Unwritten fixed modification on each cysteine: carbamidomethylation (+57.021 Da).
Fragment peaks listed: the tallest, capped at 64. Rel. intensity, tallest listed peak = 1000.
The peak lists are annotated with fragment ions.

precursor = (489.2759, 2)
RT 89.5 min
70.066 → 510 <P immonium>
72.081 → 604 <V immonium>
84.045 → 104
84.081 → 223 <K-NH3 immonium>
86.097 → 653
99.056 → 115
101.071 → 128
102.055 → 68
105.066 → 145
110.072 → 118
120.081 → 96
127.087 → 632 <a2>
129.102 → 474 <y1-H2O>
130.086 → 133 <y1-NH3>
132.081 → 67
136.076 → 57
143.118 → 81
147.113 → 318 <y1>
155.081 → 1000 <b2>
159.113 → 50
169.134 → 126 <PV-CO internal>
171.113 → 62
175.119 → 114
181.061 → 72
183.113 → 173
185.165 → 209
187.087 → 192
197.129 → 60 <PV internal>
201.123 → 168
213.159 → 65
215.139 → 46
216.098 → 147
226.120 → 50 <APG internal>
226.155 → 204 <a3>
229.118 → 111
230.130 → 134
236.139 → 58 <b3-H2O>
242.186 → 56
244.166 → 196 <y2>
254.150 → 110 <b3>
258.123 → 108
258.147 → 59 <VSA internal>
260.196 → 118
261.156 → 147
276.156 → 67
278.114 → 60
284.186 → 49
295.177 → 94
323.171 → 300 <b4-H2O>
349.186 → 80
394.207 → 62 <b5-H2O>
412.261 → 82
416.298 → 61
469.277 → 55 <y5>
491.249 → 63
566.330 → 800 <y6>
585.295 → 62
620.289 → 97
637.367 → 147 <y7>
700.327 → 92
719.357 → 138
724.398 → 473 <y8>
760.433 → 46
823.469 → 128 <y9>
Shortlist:
* GPVSAPGPAPK [0.99]
Calculated monoisotopic mass: 976.5342 Da
Bonds covered: 7 of 10
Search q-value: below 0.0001
Protein: Titin isoform X1 (ttn.1, A0AC58GHJ4)
Residues whose order the peaks leave open: G1-P2, G7-A9

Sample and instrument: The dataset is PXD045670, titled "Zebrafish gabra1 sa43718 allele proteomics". The analysed material came from Danio rerio. Sample conditions: material: whole brain homogenate. Digested with trypsin. Mass spectrometer: Q Exactive.